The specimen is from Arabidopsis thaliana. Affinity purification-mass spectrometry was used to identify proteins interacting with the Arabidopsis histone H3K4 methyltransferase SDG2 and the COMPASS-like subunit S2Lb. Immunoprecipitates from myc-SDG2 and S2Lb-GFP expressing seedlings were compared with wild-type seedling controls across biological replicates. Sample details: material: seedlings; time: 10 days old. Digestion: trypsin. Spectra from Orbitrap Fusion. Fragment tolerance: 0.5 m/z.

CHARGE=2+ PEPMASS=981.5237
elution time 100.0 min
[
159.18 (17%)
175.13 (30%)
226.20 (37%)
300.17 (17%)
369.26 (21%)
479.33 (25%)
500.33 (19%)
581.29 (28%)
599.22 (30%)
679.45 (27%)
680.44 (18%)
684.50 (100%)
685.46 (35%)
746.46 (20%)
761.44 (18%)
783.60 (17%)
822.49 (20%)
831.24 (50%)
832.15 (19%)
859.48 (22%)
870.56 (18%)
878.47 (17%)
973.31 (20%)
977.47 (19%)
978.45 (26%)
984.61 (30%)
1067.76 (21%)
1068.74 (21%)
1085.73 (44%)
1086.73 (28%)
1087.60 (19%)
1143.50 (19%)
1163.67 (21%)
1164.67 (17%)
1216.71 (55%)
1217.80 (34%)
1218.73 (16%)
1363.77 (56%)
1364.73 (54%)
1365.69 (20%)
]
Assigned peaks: 159.18 = a2; 175.13 = y1; 369.26 = y3-H2O; 500.33 = y4; 581.29 = b6-H2O; 599.22 = b6; 684.50 = y6; 685.46 = y6 13C; 746.46 = b7; 783.60 = y7; 831.24 = y15++; 859.48 = b8-H2O; 870.56 = y8; 978.45 = b9; 984.61 = y9; 1085.73 = y10; 1086.73 = y10 13C; 1216.71 = y11; 1217.80 = y11 13C; 1363.77 = y12; 1364.73 = y12 13C
Hits:
1) SVDPSLFMTNSVPSLLVR, near certain, 99%
Modifications: none
Molecular formula: C87H144N22O27S
Bonds covered: 10 of 17
From protein: Magnesium transporter MRS2-11, chloroplastic (MRS2-11, Q058N4)
Protein's organism: Arabidopsis thaliana
Precursor neutral mass: 1961.033 Da